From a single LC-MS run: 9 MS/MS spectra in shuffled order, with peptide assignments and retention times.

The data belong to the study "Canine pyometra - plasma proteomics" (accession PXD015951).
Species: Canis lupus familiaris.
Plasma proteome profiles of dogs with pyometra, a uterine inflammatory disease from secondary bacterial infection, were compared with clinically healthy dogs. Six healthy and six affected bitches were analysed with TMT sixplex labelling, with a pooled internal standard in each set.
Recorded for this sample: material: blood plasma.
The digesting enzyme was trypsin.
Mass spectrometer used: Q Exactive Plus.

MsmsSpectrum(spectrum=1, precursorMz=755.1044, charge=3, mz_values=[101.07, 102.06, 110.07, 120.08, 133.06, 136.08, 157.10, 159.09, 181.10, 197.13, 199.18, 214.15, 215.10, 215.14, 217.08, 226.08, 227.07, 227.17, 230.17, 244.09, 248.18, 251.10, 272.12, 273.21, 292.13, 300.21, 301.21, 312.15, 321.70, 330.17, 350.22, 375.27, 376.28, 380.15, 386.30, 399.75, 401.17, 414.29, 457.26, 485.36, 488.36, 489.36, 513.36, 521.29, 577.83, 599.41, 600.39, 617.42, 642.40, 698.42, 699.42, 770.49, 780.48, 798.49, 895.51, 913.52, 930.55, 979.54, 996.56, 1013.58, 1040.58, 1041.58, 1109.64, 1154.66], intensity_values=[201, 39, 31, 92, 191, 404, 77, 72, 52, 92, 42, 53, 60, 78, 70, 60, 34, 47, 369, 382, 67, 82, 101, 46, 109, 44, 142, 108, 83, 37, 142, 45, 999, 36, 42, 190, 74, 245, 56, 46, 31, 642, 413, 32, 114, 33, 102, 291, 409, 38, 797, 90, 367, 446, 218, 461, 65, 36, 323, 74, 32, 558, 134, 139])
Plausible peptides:
- (tmt)-ALVEGVDQLLTDYQIK(tmt)	very strong
Annotation: {"101.07": "immonium Q", "102.06": "immonium E", "136.08": "immonium Y", "157.10": "internal-GV", "197.13": "internal-LT-H2O", "199.18": "internal-LL-CO", "215.10": "internal-VD", "215.14": "internal-LT", "217.08": "internal-TD", "227.17": "internal-LL", "230.17": "intact tag", "244.09": "internal-DQ", "272.12": "internal-GVD", "273.21": "a1", "292.13": "internal-YQ", "301.21": "b1", "312.15": "internal-LTD-H2O", "330.17": "internal-LTD", "376.28": "y1", "380.15": "internal-TDY", "386.30": "a2", "401.17": "internal-EGVD", "414.29": "b2", "485.36": "a3", "489.36": "y2", "513.36": "b3", "599.41": "y3-H2O", "600.39": "y3-NH3", "617.42": "y3", "642.40": "b4", "699.42": "b5", "770.49": "a6", "780.48": "y4", "798.49": "b6", "895.51": "y5", "913.52": "b7", "979.54": "y6-NH3", "996.56": "y6", "1013.58": "a8", "1041.58": "b8", "1109.64": "y7", "1154.66": "b9"}
RT: 119.3 min

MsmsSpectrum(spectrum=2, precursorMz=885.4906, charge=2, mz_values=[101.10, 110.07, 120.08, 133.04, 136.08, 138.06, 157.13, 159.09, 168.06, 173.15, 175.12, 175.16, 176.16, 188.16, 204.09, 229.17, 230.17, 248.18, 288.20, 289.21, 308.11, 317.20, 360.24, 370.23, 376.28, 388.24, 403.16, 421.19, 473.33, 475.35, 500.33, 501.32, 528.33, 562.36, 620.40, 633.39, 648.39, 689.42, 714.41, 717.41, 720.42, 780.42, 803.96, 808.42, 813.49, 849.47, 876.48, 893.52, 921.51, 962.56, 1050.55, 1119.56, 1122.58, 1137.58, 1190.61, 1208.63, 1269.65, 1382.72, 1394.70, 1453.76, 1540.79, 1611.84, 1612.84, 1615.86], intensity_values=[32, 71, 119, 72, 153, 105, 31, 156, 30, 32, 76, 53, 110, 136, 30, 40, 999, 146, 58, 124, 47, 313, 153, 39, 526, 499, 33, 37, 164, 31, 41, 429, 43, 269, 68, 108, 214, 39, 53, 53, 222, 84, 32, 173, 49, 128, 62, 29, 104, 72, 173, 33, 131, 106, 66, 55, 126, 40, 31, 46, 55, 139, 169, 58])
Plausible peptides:
- (tmt)-SALFC(cam)LESAWK(tmt)	very strong
Annotation: {"120.08": "immonium F", "133.04": "immonium C(cam)", "159.09": "immonium W", "230.17": "intact tag", "289.21": "a1", "308.11": "internal-FC(cam)", "317.20": "b1", "360.24": "a2", "370.23": "b2-H2O", "376.28": "y1", "388.24": "b2", "403.16": "internal-C(cam)LE", "421.19": "internal-LFC(cam)", "473.33": "a3", "501.32": "b3", "562.36": "y2", "633.39": "y3", "648.39": "b4", "720.42": "y4", "808.42": "b5", "849.47": "y5", "876.48": "prec-H2O++", "893.52": "a6", "921.51": "b6", "962.56": "y6", "1050.55": "b7", "1119.56": "b8-H2O", "1122.58": "y7", "1137.58": "b8", "1190.61": "b9-H2O", "1208.63": "b9", "1269.65": "y8", "1382.72": "y9", "1394.70": "b10", "1453.76": "y10"}
RT: 106.8 min

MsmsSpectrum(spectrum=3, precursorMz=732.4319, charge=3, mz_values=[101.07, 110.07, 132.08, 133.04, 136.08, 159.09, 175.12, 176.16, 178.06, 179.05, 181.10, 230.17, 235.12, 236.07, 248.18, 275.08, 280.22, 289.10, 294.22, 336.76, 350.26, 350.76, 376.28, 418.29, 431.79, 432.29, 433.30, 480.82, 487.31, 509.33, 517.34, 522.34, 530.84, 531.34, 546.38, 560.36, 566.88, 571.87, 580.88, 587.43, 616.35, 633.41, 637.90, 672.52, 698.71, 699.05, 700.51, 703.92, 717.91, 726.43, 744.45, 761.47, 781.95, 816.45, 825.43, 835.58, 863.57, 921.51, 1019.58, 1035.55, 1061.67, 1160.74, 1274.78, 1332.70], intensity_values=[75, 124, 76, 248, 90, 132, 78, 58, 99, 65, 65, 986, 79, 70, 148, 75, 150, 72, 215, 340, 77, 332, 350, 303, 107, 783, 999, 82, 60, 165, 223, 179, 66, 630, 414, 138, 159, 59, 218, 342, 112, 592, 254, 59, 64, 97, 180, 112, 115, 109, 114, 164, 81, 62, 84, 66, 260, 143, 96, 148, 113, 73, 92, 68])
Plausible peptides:
- (tmt)-K(tmt)IYPTVNC(cam)QSLGK(tmt)	very strong
Annotation: {"101.07": "immonium Q", "133.04": "immonium C(cam)", "136.08": "immonium Y", "230.17": "intact tag", "275.08": "internal-NC(cam)", "289.10": "internal-C(cam)Q", "294.22": "b1++", "350.76": "b2++", "376.28": "y1", "432.29": "b3++", "433.30": "y2", "480.82": "b4++", "522.34": "b5-H2O++", "531.34": "b5++", "546.38": "y3", "571.87": "b6-H2O++", "580.88": "b6++", "587.43": "b1", "633.41": "y4", "637.90": "b7++", "672.52": "a2", "700.51": "b2", "717.91": "b8++", "726.43": "prec-H2O+++", "744.45": "y5-NH3", "761.47": "y5", "781.95": "b9++", "816.45": "b10-H2O++", "835.58": "a3", "863.57": "b3", "921.51": "y6", "1035.55": "y7", "1061.67": "b5", "1160.74": "b6", "1274.78": "b7"}
RT: 76.5 min

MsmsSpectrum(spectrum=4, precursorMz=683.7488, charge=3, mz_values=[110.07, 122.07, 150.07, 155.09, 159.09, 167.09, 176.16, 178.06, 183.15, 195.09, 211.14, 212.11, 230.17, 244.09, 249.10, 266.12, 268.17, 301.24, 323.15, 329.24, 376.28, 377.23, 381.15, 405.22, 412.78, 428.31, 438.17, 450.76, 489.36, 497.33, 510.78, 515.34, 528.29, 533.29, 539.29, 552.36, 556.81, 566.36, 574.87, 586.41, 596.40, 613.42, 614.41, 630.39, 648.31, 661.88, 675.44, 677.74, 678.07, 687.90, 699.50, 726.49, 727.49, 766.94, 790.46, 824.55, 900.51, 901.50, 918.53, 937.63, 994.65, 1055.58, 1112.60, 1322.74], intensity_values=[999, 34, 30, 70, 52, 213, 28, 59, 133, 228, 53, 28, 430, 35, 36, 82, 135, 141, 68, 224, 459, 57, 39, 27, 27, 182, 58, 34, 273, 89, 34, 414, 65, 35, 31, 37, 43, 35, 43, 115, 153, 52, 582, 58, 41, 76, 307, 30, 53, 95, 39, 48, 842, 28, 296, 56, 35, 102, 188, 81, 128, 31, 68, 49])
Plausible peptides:
- (tmt)-VVSVLPIGHQDWLK(tmt)	very strong
Annotation: {"110.07": "immonium H", "159.09": "immonium W", "167.09": "internal-GH-CO", "183.15": "internal-LP-CO", "195.09": "internal-GH", "211.14": "internal-LP", "230.17": "intact tag", "244.09": "internal-QD", "266.12": "internal-HQ", "268.17": "internal-PIG", "301.24": "a1", "323.15": "internal-GHQ", "329.24": "b1", "376.28": "y1", "381.15": "internal-HQD", "405.22": "internal-PIGH", "428.31": "b2", "438.17": "internal-GHQD", "450.76": "y5-H2O++", "489.36": "y2", "497.33": "b3-H2O", "515.34": "b3", "528.29": "y6++", "533.29": "internal-PIGHQ", "556.81": "y7++", "566.36": "b9++", "586.41": "a4", "596.40": "b4-H2O", "614.41": "b4", "630.39": "b10++", "648.31": "internal-PIGHQD", "661.88": "y9++", "675.44": "y3", "677.74": "prec-H2O+++", "678.07": "prec-NH3+++", "687.90": "b11++", "699.50": "a5", "727.49": "b5", "790.46": "y4", "824.55": "b6", "900.51": "y5-H2O", "901.50": "y5-NH3", "918.53": "y5", "937.63": "b7", "994.65": "b8", "1055.58": "y6", "1112.60": "y7", "1322.74": "y9"}
RT: 101.6 min

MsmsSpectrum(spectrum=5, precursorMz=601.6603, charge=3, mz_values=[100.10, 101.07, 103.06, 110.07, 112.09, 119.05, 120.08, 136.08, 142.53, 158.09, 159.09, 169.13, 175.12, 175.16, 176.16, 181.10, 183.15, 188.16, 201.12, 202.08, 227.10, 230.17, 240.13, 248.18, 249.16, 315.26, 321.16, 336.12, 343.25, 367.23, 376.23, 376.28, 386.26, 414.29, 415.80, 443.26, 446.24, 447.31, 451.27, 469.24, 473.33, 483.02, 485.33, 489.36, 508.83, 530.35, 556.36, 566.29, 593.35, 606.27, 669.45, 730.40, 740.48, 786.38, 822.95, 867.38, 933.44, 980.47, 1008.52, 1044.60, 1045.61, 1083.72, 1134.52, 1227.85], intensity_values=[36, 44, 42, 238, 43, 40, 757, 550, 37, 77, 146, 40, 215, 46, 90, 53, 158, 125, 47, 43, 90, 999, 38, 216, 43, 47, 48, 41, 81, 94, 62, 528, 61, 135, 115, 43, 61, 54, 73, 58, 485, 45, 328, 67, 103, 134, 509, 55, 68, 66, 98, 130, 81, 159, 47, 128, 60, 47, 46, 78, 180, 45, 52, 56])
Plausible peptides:
- (tmt)-LAAAISNFGYDLYR	very strong
Annotation: {"112.09": "immonium R-NH3", "120.08": "immonium F", "136.08": "immonium Y", "158.09": "y1-NH3", "175.12": "y1", "230.17": "intact tag", "315.26": "a1", "321.16": "y2-NH3", "336.12": "internal-GYD", "343.25": "b1", "414.29": "b2", "451.27": "y3", "485.33": "b3", "556.36": "b4", "566.29": "y4", "669.45": "b5", "786.38": "y6", "933.44": "y7", "1134.52": "y9"}
RT: 109.5 min

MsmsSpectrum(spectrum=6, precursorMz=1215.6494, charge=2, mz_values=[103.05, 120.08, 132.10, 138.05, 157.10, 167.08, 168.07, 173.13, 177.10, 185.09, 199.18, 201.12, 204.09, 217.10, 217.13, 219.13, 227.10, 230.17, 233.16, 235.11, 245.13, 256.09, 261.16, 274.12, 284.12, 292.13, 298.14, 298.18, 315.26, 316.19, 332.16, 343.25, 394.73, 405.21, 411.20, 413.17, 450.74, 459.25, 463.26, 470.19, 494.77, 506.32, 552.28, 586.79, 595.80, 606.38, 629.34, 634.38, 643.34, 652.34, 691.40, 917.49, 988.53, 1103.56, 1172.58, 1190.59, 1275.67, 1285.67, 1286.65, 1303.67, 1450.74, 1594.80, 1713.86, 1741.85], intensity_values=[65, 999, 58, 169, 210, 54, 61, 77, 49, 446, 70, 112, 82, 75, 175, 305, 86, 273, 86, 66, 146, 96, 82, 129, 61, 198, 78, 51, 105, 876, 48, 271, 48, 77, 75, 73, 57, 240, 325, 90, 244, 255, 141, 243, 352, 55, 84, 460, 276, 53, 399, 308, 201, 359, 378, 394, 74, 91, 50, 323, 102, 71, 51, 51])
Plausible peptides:
- (tmt)-IYQGPEADSIFSGFLIFPSL	very strong
Annotation: {"120.08": "immonium F", "132.10": "y1", "157.10": "internal-PS-CO", "167.08": "internal-PS-H2O", "185.09": "internal-PS", "201.12": "y2-H2O", "217.10": "internal-FS-H2O", "217.13": "internal-FP-CO", "219.13": "y2", "227.10": "internal-PE", "230.17": "intact tag", "233.16": "internal-IF-CO", "235.11": "internal-FS", "245.13": "internal-FP", "261.16": "internal-IF", "284.12": "internal-GPE", "292.13": "internal-YQ", "298.14": "internal-PEA", "298.18": "y3-H2O", "315.26": "a1", "316.19": "y3", "332.16": "internal-FPS", "343.25": "b1", "405.21": "internal-IFSG", "413.17": "internal-PEAD", "463.26": "y4", "506.32": "b2", "606.38": "a3", "634.38": "b3", "691.40": "b4", "917.49": "b6", "988.53": "b7", "1103.56": "b8", "1172.58": "b9-H2O", "1190.59": "b9", "1275.67": "a10", "1285.67": "b10-H2O", "1286.65": "b10-NH3", "1303.67": "b10", "1450.74": "b11", "1594.80": "b13", "1741.85": "b14"}
RT: 148.8 min

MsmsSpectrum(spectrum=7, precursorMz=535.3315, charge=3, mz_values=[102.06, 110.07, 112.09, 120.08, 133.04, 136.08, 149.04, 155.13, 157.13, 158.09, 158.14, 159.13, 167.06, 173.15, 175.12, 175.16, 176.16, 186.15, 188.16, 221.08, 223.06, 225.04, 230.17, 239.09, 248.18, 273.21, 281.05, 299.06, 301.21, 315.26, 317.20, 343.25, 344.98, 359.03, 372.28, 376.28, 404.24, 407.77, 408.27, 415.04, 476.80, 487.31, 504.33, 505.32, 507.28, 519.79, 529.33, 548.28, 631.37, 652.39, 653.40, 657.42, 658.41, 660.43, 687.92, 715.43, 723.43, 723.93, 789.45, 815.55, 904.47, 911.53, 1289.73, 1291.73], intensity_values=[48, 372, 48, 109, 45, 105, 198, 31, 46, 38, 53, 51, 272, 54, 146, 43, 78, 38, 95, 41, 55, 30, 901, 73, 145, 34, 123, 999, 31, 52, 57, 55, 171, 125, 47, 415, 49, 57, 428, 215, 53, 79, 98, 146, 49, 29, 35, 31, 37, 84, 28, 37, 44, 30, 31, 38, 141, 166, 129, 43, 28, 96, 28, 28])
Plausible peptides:
- (tmt)-IK(tmt)DHFEK(tmt)	very strong
Annotation: {"102.06": "immonium E", "110.07": "immonium H", "120.08": "immonium F", "230.17": "intact tag", "315.26": "a1", "343.25": "b1", "376.28": "y1", "408.27": "b3++", "476.80": "b4++", "487.31": "y2-H2O", "505.32": "y2", "529.33": "prec-H2O+++", "631.37": "y6++", "652.39": "y3", "789.45": "y4", "815.55": "b3", "904.47": "y5"}
RT: 64.5 min

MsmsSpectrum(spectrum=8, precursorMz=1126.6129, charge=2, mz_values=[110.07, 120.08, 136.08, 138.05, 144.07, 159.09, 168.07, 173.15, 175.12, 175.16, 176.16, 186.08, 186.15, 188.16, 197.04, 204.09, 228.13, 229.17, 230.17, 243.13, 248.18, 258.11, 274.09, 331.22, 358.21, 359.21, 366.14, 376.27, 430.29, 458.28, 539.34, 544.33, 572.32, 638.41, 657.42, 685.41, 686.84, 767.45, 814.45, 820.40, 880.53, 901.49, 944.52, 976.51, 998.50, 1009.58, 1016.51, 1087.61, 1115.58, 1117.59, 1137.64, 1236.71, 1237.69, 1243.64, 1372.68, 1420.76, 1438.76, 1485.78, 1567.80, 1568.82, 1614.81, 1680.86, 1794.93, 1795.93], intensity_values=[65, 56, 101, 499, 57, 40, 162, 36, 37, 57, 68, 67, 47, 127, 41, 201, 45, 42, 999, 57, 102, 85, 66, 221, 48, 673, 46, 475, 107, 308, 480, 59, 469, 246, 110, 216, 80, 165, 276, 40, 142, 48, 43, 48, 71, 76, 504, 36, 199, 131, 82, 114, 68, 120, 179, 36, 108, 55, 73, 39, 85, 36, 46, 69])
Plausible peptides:
- (tmt)-EVNLESDVQEIEVYK(tmt)	very strong
Annotation: {"136.08": "immonium Y", "228.13": "internal-NL", "230.17": "intact tag", "243.13": "internal-LE", "258.11": "internal-QE", "331.22": "a1", "359.21": "b1", "376.27": "y1", "430.29": "a2", "458.28": "b2", "539.34": "y2", "544.33": "a3", "572.32": "b3", "638.41": "y3", "657.42": "a4", "685.41": "b4", "767.45": "y4", "814.45": "b5", "880.53": "y5", "901.49": "b6", "998.50": "b7-H2O", "1009.58": "y6", "1016.51": "b7", "1115.58": "b8", "1117.59": "prec-H2O++", "1137.64": "y7", "1236.71": "y8", "1243.64": "b9", "1372.68": "b10", "1420.76": "y10-H2O", "1438.76": "y10", "1485.78": "b11", "1567.80": "y11", "1614.81": "b12", "1794.93": "y13", "1795.93": "y13 isotope"}
RT: 101.0 min

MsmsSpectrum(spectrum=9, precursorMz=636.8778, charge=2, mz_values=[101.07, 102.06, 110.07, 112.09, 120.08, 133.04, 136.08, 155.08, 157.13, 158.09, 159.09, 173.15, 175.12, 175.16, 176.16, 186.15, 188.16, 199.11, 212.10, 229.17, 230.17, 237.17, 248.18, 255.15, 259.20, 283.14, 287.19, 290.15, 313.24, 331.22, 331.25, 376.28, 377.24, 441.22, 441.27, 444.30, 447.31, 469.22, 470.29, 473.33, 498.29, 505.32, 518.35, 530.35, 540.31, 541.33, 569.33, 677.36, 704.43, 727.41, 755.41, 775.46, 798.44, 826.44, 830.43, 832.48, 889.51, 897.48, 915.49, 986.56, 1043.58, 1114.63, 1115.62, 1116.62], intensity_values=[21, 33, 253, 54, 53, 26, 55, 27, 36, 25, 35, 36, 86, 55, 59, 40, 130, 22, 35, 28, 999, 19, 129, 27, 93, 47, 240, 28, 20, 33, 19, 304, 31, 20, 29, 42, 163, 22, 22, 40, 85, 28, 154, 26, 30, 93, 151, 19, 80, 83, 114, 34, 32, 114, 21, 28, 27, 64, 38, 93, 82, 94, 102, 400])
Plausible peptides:
- (tmt)-GPGGAWAAK(tmt)	very strong
Annotation: {"159.09": "immonium W", "212.10": "internal-PGG", "230.17": "intact tag", "259.20": "a1", "283.14": "internal-PGGA", "287.19": "b1", "376.28": "y1", "441.27": "b3", "447.31": "y2", "469.22": "internal-PGGAW", "470.29": "a4", "498.29": "b4", "518.35": "y3", "541.33": "a5", "569.33": "b5", "704.43": "y4", "727.41": "a6", "755.41": "b6", "775.46": "y5", "798.44": "a7", "826.44": "b7", "832.48": "y6", "889.51": "y7", "897.48": "b8", "986.56": "y8"}
RT: 70.5 min